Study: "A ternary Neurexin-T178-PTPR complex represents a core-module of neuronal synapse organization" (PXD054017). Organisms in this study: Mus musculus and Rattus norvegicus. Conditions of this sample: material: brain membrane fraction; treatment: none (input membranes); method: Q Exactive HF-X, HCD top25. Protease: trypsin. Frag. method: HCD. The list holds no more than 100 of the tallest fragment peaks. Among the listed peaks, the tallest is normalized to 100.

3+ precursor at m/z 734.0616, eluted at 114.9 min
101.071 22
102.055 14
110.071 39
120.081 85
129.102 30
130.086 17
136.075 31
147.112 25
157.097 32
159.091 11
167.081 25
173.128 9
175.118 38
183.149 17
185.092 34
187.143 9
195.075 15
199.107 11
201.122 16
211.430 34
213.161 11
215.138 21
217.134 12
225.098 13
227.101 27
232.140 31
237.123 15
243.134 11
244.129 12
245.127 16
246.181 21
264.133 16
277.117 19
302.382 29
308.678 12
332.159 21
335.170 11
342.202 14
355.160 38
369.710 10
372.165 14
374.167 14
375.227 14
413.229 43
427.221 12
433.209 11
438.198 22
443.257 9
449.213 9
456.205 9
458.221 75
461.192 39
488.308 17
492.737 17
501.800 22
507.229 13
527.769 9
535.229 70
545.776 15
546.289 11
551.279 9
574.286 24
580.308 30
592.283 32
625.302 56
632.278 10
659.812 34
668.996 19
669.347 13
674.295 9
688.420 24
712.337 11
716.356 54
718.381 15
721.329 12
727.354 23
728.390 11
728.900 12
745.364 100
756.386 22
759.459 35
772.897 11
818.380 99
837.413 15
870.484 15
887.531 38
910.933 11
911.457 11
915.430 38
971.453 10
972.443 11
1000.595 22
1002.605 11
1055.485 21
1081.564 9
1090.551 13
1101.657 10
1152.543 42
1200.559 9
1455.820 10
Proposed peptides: {"HSFYPIPEQTLQATVLEVK": "99%"}
Mods: none; Formula: C102H158N24O30; Calculated monoisotopic mass: 2199.1576 Da; Precursor mass error: +2.5 ppm; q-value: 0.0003; Measured neutral mass: 2199.163 Da; Order taken from the database: H1-S2, P7-E8, T14-V15
Peak annotations:
b6 745.364
immonium F 120.081
b4 535.229
immonium H 110.071
int. PEQ 355.160
y8 887.531
y7 759.459
b10-NH3 2+ 592.283
immonium Y 136.075
y1-H2O 129.102
y1 147.112
y6 688.420
b6-H2O 727.354
y9 1000.595
immonium Q 101.071
y2 246.181
y4 488.308
y1-NH3 130.086
y8-NH3 870.484
b3 372.165
immonium E 102.055
int. VLE 342.202
y3 375.227
b2 225.098
a4 507.229
y13 2+ 13C 728.900
b8 13C 972.443
b12-H2O 2+ 712.337
y13 2+ 728.390
b8 971.453
y13 1455.820
b5 632.278
y10 1101.657
b10 1200.559
int. PEQT 456.205